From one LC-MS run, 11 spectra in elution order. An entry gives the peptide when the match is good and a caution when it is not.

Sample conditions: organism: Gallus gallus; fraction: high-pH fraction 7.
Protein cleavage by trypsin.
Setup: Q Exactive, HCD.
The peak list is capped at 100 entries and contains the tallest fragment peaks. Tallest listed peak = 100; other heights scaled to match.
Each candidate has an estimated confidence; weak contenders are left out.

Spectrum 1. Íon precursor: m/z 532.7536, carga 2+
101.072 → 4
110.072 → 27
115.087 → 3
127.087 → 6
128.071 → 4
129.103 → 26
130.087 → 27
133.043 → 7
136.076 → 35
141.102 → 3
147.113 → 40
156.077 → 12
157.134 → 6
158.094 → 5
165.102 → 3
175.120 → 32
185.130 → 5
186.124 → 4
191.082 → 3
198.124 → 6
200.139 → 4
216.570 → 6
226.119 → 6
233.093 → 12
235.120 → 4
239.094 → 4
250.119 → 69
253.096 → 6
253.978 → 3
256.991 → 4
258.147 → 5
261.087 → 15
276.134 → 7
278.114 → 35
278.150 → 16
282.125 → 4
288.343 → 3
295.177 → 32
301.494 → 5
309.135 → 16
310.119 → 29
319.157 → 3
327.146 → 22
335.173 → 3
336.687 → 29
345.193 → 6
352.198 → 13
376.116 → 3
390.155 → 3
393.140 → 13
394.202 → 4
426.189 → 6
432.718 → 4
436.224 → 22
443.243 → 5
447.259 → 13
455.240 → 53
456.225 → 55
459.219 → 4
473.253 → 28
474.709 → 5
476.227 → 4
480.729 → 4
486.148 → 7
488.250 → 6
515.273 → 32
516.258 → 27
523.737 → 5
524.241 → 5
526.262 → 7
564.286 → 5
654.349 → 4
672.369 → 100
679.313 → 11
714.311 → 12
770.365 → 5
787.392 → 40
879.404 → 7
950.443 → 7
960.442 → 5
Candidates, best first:
1. NYDPQK(cam)DK (prob. 65%)
2. NYDPQKD(cam)K (prob. 10%)
3. anything else (prob. 25%)
Localization is not certain.
Annotation for the first candidate: 101.07: Q immonium, 129.10: y(1)-H2O, 130.09: y(1)-NH3, 136.08: Y immonium, 147.11: y(1), 250.12: a(2), 261.09: b(2)-NH3, 278.11: b(2), 336.69: y(5)++, 376.12: b(3)-NH3, 393.14: b(3), 394.20: y(6)++, 447.26: y(3), 524.24: precursor-NH3++, 526.26: DPQK(cam) internal, 654.35: y(5)-H2O, 672.37: y(5), 770.37: y(6)-NH3, 787.39: y(6), 950.44: y(7)

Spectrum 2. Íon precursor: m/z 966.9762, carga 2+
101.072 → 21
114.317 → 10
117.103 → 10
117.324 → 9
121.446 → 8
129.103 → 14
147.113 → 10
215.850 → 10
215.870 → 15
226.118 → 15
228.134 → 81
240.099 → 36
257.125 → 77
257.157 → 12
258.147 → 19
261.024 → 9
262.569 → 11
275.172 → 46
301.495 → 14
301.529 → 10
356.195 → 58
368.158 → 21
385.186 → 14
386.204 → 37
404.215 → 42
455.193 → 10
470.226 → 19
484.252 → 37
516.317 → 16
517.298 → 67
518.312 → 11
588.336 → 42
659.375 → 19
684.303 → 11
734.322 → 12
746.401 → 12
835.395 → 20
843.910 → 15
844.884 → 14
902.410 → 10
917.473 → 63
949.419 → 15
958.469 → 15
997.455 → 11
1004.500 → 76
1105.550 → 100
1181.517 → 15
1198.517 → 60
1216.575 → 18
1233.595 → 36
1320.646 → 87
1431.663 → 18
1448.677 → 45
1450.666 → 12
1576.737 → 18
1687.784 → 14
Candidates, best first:
1. VQQQQSQTSGNSAALEQK as its M+1 isotope (prob. 99%)
Formula: C77H130N26O32 | Explained intensity: 67%
Annotation: 101.07: Q immonium, 129.10: y(1)-H2O, 147.11: y(1), 228.13: b(2), 257.13: QQ internal, 258.15: y(2)-NH3, 275.17: y(2), 356.20: b(3), 385.19: QQQ internal, 386.20: y(3)-H2O, 404.22: y(3), 484.25: b(4), 517.30: y(4), 588.34: y(5), 659.38: y(6), 746.40: y(7), 843.91: y(16)-H2O++, 917.47: y(9), 1004.50: y(10), 1105.55: y(11), 1216.58: y(12)-NH3, 1233.60: y(12), 1320.65: y(13), 1431.66: y(14)-NH3, 1687.78: y(16)-NH3

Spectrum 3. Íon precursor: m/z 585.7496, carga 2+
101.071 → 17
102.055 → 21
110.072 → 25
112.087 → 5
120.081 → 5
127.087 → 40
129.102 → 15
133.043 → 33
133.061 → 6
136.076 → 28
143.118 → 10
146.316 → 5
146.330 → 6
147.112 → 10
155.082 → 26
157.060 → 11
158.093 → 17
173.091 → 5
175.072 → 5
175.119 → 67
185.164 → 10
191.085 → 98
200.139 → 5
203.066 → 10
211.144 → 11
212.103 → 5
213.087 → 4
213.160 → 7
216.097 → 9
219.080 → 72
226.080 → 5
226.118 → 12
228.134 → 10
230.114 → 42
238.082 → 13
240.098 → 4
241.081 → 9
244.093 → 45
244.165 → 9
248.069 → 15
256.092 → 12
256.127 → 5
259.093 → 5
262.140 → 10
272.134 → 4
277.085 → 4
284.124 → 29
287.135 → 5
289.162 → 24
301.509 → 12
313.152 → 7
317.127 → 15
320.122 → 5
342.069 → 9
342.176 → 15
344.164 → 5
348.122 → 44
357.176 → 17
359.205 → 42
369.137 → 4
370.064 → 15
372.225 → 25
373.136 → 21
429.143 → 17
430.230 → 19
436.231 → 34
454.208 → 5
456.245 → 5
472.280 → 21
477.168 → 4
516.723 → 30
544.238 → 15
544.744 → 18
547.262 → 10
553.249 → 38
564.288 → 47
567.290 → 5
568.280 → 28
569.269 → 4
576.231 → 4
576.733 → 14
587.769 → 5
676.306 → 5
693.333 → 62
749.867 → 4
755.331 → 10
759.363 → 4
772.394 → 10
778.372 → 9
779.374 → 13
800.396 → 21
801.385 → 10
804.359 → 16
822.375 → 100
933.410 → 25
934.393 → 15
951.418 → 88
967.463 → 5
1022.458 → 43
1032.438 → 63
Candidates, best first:
1. M(ox)AEEEQFNR as its M+1 isotope (prob. 99%)
Formula: C47H72N14O19S | Explained intensity: 49%
Annotation: 101.07: Q immonium, 102.06: E immonium, 112.09: R-NH3 immonium, 120.08: F immonium, 155.08: b(2)-CH4SO, 158.09: y(1)-NH3, 175.12: y(1), 191.09: a(2), 219.08: b(2), 241.08: EE-H2O internal, 259.09: EE internal, 272.13: y(2)-NH3, 284.12: b(3)-CH4SO, 289.16: y(2), 348.12: b(3), 436.23: y(3), 477.17: b(4), 547.26: y(4)-NH3, 553.25: precursor-CH4SO++, 564.29: y(4), 576.73: precursor-NH3++, 676.31: y(5)-NH3, 693.33: y(5), 804.36: y(6)-H2O, 822.38: y(6), 933.41: y(7)-H2O, 934.39: y(7)-NH3, 951.42: y(7), 1022.46: y(8)

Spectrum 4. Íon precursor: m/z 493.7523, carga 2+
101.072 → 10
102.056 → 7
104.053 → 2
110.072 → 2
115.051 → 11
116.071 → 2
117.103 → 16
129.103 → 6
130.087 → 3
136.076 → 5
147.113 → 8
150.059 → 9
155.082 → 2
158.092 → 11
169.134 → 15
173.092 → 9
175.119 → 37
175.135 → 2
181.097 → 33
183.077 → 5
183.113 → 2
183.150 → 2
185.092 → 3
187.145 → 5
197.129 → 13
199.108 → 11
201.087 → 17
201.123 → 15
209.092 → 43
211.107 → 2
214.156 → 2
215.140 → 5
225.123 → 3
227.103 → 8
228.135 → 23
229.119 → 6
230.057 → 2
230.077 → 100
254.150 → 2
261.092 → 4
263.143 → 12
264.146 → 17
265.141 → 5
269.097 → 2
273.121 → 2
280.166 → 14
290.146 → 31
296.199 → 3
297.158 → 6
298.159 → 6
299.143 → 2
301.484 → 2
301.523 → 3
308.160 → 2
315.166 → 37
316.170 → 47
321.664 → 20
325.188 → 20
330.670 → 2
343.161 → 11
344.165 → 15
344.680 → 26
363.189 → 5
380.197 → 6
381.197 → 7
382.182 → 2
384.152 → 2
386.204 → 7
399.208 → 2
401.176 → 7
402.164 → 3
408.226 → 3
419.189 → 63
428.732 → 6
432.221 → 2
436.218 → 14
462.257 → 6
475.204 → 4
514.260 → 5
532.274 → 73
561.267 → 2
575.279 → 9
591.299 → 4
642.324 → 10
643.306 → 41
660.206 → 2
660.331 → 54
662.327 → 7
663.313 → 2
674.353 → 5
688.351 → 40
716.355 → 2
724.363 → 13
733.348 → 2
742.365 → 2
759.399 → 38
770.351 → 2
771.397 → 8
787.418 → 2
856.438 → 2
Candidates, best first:
1. EPVQIEDR as its M+1 isotope (prob. 99%)
Formula: C41H68N12O16 | Explained intensity: 47%
Annotation: 101.07: Q immonium, 102.06: a(1), 158.09: y(1)-NH3, 169.13: PV-CO internal, 175.12: y(1), 197.13: PV internal, 199.11: a(2), 209.09: b(2)-H2O, 227.10: b(2), 228.14: VQ internal, 273.12: y(2)-NH3, 290.15: y(2), 308.16: b(3)-H2O, 321.66: y(5)-H2O++, 325.19: PVQ internal, 330.67: y(5)++, 401.18: y(3)-H2O, 402.16: y(3)-NH3, 419.19: y(3), 428.73: y(7)++, 436.22: b(4)-H2O, 514.26: y(4)-H2O, 532.27: y(4), 642.32: y(5)-H2O, 643.31: y(5)-NH3, 660.33: y(5), 759.40: y(6)

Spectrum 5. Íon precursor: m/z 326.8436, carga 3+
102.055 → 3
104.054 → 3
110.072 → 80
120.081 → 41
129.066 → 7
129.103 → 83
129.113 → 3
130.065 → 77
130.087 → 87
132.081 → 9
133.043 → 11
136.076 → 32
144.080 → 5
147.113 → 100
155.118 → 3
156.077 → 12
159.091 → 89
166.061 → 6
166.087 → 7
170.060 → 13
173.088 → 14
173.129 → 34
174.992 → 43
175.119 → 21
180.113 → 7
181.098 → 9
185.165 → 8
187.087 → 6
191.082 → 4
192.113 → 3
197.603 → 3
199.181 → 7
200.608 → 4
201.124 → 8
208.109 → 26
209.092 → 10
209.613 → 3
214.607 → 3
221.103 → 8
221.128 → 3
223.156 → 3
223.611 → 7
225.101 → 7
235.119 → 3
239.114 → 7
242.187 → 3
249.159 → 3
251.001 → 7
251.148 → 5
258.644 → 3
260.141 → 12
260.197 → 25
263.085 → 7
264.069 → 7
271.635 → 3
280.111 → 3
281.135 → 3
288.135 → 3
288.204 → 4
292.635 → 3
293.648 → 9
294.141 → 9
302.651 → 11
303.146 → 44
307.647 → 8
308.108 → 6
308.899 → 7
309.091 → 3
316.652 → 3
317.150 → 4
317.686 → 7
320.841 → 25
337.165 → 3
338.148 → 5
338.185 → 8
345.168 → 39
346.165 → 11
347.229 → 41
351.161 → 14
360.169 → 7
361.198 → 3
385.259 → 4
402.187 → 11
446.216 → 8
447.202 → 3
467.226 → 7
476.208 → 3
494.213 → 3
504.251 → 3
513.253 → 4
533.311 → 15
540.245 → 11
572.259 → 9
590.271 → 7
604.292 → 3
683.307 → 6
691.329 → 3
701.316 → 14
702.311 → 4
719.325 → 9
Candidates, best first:
1. QPHT(-h2o)WSLK (prob. 80%)
2. anything else (prob. 20%)
Annotation: 110.07: H immonium, 129.10: y(1)-H2O, 130.09: y(1)-NH3, 147.11: y(1), 159.09: W immonium, 173.09: b(3)-H2O++, 173.13: SL-CO internal, 201.12: SL internal, 208.11: b(2)-H2O, 209.09: b(2)-NH3, 214.61: b(4)-H2O++, 221.10: HT(-h2o) internal, 223.61: b(4)++, 235.12: PH internal, 242.19: y(2)-H2O, 258.64: y(4)-NH3++, 260.20: y(2), 307.65: b(5)-H2O++, 316.65: b(5)++, 320.84: precursor-H2O+++, 345.17: b(3)-H2O, 347.23: y(3), 351.16: b(6)-H2O++, 360.17: b(6)++, 446.22: b(4), 494.21: HT(-h2o)WS internal, 533.31: y(4), 691.33: a(6), 701.32: b(6)-H2O, 719.33: b(6)

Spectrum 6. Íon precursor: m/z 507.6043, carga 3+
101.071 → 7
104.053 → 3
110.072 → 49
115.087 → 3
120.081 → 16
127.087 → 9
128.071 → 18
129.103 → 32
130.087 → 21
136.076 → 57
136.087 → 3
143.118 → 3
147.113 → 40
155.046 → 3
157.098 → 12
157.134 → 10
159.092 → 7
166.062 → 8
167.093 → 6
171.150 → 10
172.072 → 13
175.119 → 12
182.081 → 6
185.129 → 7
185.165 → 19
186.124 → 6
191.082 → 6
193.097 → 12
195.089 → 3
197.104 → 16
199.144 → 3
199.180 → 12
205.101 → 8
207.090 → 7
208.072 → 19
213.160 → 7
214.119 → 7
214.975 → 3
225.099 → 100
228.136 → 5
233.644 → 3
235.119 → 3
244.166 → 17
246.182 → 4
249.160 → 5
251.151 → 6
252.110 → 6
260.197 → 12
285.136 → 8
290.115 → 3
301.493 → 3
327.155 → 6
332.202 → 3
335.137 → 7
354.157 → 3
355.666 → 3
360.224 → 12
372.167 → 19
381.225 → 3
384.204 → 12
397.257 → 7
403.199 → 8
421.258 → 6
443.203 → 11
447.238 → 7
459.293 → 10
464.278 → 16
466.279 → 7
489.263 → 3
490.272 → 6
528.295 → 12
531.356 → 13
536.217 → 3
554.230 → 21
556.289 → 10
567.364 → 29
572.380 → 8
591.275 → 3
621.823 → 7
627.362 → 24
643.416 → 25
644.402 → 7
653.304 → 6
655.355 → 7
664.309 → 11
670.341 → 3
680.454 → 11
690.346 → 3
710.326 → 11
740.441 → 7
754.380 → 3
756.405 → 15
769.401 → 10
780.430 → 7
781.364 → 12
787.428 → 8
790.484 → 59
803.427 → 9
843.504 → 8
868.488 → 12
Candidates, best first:
1. (cam)-GHSTNVGAIVFHPK (prob. 40%)
2. GH(cam)STNVGAIVFHPK (prob. 30%)
3. anything else (prob. 30%)
Localization is not certain.
Annotation for the first candidate: 110.07: H immonium, 120.08: F immonium, 129.10: y(1)-H2O, 130.09: y(1)-NH3, 147.11: y(1), 228.14: VGA internal, 244.17: y(2), 252.11: b(2), 327.16: b(6)++, 355.67: b(7)++, 381.23: y(3), 384.20: VFH internal, 528.30: y(4), 536.22: b(5)-H2O, 554.23: b(5), 627.36: y(5), 653.30: b(6), 710.33: b(7), 740.44: y(6), 781.36: b(8)

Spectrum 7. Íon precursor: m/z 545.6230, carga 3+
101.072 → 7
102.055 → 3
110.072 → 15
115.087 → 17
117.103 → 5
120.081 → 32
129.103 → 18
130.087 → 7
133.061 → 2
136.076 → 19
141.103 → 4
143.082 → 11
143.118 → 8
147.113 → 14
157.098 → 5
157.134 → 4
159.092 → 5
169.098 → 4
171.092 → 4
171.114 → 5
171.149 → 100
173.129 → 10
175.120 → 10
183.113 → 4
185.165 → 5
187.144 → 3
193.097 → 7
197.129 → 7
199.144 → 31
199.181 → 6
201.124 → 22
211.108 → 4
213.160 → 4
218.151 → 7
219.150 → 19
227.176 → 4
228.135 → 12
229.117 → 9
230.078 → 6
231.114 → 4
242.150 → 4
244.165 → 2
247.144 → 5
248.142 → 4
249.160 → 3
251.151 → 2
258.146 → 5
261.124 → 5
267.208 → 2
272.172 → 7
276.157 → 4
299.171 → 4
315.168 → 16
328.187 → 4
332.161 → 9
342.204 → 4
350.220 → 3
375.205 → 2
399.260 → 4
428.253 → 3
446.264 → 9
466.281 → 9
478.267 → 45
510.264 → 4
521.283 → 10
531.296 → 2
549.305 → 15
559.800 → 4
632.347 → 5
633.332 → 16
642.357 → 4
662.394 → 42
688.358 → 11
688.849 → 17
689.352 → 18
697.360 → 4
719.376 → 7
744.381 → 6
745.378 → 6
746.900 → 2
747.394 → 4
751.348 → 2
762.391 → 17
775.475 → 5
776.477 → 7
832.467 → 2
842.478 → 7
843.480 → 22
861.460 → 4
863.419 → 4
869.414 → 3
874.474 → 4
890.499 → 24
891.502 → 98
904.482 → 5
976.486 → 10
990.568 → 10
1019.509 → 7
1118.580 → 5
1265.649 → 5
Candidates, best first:
1. AAVQFVDK(cam)SWGLEK (prob. 90%)
Formula: C75H115N19O22 | Explained intensity: 24%
Annotation: 101.07: Q immonium, 102.06: E immonium, 115.09: a(2), 120.08: F immonium, 129.10: y(1)-H2O, 130.09: y(1)-NH3, 143.08: b(2), 147.11: y(1), 159.09: W immonium, 242.15: b(3), 258.15: y(2)-H2O, 276.16: y(2), 428.25: y(4)-H2O, 446.26: y(4), 510.26: y(8)++, 559.80: y(9)++, 632.35: y(5), 633.33: y(10)++, 688.36: y(11)-H2O++, 688.85: y(11)-NH3++, 689.35: y(11)-NH3++ M+1, 697.36: y(11)++, 719.38: y(6), 746.90: y(12)++, 904.48: y(7), 1019.51: y(8), 1118.58: y(9), 1265.65: y(10)

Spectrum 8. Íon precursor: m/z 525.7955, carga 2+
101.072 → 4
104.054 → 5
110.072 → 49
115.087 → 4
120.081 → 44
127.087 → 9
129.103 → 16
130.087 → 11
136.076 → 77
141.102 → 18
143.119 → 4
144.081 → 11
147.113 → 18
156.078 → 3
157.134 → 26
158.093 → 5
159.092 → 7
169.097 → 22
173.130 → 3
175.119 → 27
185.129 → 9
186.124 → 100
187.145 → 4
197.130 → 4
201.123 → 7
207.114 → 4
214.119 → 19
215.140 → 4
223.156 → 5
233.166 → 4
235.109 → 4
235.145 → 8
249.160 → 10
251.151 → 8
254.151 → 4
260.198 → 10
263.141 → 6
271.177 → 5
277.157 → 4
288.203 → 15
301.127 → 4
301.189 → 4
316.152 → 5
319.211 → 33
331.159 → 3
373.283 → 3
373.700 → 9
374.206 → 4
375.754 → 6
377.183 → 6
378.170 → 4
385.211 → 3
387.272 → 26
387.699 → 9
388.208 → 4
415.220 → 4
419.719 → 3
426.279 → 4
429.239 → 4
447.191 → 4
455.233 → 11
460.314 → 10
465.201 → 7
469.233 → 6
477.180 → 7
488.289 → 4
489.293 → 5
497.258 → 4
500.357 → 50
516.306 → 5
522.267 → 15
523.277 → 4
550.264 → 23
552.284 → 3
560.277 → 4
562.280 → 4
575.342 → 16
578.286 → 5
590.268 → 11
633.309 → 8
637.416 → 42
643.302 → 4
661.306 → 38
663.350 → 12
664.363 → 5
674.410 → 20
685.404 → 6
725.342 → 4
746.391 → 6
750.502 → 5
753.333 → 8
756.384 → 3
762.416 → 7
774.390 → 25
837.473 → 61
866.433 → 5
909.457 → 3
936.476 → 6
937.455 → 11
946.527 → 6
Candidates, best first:
1. NVYVDSLLK (prob. 99%)
Formula: C48H79N11O15 | Explained intensity: 32%
Annotation: 129.10: y(1)-H2O, 130.09: y(1)-NH3, 136.08: Y immonium, 147.11: y(1), 186.12: a(2), 214.12: b(2), 260.20: y(2), 316.15: DSL internal, 373.28: y(3), 377.18: b(3), 378.17: YVD internal, 415.22: VDSL internal, 460.31: y(4), 465.20: YVDS internal, 575.34: y(5), 674.41: y(6), 837.47: y(7)

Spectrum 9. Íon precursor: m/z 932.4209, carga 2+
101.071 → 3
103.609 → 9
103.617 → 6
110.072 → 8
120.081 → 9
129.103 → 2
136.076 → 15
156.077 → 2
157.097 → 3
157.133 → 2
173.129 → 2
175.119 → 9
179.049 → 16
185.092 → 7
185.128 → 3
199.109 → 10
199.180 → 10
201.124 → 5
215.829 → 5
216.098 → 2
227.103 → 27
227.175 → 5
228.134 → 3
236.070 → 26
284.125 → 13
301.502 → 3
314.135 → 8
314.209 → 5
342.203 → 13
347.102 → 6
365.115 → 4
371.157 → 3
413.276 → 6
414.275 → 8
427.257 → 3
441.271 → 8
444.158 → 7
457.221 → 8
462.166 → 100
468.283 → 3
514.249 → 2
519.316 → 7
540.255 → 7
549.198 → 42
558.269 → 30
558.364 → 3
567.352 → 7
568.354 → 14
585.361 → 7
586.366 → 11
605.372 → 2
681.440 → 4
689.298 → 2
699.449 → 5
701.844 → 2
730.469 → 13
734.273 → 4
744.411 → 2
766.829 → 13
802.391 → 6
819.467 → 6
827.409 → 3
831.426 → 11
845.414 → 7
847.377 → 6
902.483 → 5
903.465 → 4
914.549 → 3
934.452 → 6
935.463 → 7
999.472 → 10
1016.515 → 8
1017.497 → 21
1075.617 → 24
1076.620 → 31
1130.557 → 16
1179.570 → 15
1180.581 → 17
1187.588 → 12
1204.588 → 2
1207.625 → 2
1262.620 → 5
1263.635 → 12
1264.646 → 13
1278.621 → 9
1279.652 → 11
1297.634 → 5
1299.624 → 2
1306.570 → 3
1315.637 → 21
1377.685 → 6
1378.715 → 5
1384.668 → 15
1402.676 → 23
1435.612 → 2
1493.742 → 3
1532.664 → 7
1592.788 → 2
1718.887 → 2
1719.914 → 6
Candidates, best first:
1. ATFHTPFSQLGQSPEGC(cam) (prob. 99%)
Formula: C81H118N22O27S | Explained intensity: 48%
Annotation: 101.07: Q immonium, 110.07: H immonium, 120.08: F immonium, 157.10: SP-CO internal, 179.05: y(1), 185.09: SP internal, 199.11: TP internal, 216.10: SQ internal, 227.10: PE internal, 236.07: y(2), 284.13: PEG internal, 314.14: SPE internal, 347.10: y(3)-H2O, 365.12: y(3), 371.16: SPEG internal, 444.16: y(4)-H2O, 457.22: b(4), 462.17: y(4), 540.26: b(5)-H2O, 549.20: y(5), 558.27: b(5), 701.84: b(13)++, 734.27: y(7), 802.39: b(7), 999.47: b(9)-H2O, 1130.56: b(10), 1187.59: b(11), 1297.63: b(12)-H2O, 1306.57: y(12), 1315.64: b(12), 1384.67: b(13)-H2O, 1402.68: b(13)

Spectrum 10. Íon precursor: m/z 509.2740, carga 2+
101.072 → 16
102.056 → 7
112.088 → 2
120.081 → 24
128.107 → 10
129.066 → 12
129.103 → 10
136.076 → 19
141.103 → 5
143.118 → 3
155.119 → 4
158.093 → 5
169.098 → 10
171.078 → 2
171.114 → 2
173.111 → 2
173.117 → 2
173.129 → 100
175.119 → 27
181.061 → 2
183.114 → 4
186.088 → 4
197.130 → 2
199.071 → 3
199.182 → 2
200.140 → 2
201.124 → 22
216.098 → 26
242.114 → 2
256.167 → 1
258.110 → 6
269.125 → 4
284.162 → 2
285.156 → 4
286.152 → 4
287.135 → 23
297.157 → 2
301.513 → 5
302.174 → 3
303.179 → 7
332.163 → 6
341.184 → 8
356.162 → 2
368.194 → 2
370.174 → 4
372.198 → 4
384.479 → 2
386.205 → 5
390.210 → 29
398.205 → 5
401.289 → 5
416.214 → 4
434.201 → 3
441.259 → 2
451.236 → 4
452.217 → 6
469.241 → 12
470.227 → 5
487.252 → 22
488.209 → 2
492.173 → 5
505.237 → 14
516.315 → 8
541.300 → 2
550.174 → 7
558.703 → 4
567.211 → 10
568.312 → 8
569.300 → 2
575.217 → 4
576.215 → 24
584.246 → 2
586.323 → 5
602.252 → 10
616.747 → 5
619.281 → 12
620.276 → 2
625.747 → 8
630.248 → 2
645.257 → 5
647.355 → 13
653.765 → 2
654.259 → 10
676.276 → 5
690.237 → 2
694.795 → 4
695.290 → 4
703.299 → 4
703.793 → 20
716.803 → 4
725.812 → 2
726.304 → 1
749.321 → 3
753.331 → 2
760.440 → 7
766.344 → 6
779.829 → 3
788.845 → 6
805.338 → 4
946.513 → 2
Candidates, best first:
1. AGELMDLIR (prob. 90%)
Formula: C43H76N12O14S | Explained intensity: 15%
Annotation: 101.07: a(2), 102.06: E immonium, 112.09: R-NH3 immonium, 129.07: b(2), 158.09: y(1)-NH3, 175.12: y(1), 258.11: b(3), 401.29: y(3), 516.32: y(4), 647.36: y(5), 760.44: y(6), 946.51: y(8)

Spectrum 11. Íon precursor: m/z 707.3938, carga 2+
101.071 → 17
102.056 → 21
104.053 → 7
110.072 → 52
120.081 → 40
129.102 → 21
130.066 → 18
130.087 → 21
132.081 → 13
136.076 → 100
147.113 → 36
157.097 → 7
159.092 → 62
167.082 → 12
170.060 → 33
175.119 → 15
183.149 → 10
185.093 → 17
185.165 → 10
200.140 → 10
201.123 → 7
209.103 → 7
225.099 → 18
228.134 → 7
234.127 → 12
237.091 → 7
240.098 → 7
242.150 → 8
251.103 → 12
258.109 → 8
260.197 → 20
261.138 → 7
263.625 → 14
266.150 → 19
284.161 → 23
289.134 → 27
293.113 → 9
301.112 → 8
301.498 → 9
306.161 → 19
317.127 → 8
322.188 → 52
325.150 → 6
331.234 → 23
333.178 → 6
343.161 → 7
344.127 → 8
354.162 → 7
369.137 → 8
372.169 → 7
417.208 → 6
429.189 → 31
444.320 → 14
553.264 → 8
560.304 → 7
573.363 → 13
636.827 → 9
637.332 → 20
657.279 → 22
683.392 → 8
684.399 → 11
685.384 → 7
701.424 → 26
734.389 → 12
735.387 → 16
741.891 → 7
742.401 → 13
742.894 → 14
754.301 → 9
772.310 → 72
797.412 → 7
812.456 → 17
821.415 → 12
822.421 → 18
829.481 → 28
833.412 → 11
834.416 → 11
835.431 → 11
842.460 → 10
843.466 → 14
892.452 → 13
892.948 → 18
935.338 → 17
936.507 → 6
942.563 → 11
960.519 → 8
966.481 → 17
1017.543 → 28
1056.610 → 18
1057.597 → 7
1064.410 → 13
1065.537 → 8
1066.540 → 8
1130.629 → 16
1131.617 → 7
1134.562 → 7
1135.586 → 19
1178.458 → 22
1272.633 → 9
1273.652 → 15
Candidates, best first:
1. PSVLGGMIVNIGEK (prob. 90%)
Formula: C62H108N16O19S | Explained intensity: 15%
Annotation: 102.06: E immonium, 104.05: M immonium, 129.10: y(1)-H2O, 130.09: y(1)-NH3, 147.11: y(1), 157.10: a(2), 167.08: b(2)-H2O, 185.09: b(2), 266.15: b(3)-H2O, 284.16: b(3), 333.18: y(3), 560.30: y(5), 960.52: y(9), 1017.54: y(10), 1130.63: y(11)